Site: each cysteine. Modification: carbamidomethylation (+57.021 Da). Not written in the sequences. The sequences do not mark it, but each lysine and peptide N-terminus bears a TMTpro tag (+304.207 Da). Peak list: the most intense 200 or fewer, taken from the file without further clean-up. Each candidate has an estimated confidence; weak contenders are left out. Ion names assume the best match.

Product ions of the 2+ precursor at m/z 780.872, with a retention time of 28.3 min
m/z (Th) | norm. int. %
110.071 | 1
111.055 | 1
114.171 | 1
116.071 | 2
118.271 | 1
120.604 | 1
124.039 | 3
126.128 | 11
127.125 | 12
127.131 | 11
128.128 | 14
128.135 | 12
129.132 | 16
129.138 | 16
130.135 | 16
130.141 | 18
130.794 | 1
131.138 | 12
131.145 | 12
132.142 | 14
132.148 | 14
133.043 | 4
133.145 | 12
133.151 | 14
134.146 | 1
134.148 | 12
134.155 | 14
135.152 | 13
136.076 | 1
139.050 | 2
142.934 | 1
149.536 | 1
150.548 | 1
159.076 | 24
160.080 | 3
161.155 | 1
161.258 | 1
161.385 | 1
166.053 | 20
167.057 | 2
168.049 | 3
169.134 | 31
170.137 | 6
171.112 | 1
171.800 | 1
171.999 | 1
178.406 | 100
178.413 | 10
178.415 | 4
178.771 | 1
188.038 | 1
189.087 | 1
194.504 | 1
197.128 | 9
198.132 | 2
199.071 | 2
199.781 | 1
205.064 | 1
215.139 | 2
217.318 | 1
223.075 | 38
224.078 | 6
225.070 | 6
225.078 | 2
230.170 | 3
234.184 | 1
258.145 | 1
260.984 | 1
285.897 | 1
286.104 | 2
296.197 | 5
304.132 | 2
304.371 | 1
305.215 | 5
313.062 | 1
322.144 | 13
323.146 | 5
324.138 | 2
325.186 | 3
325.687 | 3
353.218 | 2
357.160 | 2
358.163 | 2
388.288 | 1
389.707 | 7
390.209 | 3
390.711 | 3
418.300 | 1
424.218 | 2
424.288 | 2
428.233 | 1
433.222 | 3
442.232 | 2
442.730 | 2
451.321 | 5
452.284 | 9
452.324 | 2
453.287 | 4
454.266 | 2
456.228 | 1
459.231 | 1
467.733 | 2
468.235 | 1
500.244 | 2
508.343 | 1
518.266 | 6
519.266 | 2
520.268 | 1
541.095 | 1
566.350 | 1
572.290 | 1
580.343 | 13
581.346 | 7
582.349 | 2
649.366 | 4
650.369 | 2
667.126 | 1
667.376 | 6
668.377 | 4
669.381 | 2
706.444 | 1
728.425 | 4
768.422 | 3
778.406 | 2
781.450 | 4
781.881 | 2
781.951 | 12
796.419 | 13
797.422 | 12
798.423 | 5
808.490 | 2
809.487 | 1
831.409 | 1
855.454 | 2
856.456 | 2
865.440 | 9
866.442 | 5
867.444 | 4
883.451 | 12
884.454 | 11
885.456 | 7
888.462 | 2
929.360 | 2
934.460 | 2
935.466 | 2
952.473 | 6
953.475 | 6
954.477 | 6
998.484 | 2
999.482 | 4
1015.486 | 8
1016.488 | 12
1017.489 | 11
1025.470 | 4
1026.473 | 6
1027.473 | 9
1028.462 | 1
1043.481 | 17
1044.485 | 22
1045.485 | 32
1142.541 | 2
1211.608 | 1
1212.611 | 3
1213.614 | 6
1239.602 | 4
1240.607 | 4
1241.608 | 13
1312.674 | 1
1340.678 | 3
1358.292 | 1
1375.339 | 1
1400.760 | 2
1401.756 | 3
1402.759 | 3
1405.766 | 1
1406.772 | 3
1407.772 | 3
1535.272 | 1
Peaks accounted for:
y1 +M(+15.99): 166.053
y2 +G: 223.075
y3 +V: 322.144
y5 +PV: 518.266
b1 +F: 452.284
b2 +Q: 580.343
b3 +S: 667.376
b4 +E: 796.419
b5 +S: 883.451
b6 +C: 1043.481
b8 +PV: 1239.602
y2-CH4SO: 159.076
y2-H2O: 205.064
y3-CH4SO: 258.145
y3-H2O: 304.132
y5-CH4SO: 454.266
b3-H2O: 649.366
b4-H2O: 778.406
b5-H2O: 865.440
b6-H2O: 1025.470
a1: 424.288
a4: 768.422
a5: 855.454
a6: 1015.486
a8: 1211.608
internal-PVV: 296.197
internal-PVVG: 353.218
internal-CPV: 357.160
internal-CPVV: 456.228
Imm-C(cam): 133.043
whole tag: 305.215
reporter ion: 126.128
reporter ion: 127.125
reporter ion: 127.131
reporter ion: 128.128
reporter ion: 128.135
reporter ion: 129.132
reporter ion: 129.138
reporter ion: 130.135
reporter ion: 130.141
reporter ion: 131.138
reporter ion: 131.145
reporter ion: 132.142
reporter ion: 132.148
reporter ion: 133.145
reporter ion: 133.151
reporter ion: 134.146
reporter ion: 134.148
reporter ion: 134.155
reporter ion: 135.152
y2-CH4SO iso1: 160.080
y1 iso1: 167.057
y2 iso1: 224.078
y3 iso1: 323.146
b1 iso1: 453.287
y5 iso1: 519.266
b2 iso1: 581.346
b2 iso2: 582.349
b3-H2O iso1: 650.369
b3 iso1: 668.377
b3 iso2: 669.381
b4 iso1: 797.422
b4 iso2: 798.423
a5 iso1: 856.456
b5-H2O iso1: 866.442
b5-H2O iso2: 867.444
b5 iso1: 884.454
b5 iso2: 885.456
b6 iso1: 1044.485
b8 iso1: 1240.607
Peptide: FQSESCPVVGM(+15.99)
Reliability: almost certain
Also possible: nothing close
PTMs: oxidation on M11 | Calculated monoisotopic mass: 1559.7285 Da | Explained intensity: 57% | Bonds covered: 9 of 10 | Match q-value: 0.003 | Protein's organism: Homo sapiens | Neutral mass: 1559.729 Da | Cleavage: one end was not made by the enzyme

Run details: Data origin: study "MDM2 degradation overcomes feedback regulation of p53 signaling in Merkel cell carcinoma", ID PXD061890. The sample was taken from Homo sapiens. Protein cleavage by trypsin. Acquisition: HCD on Orbitrap Fusion Lumos.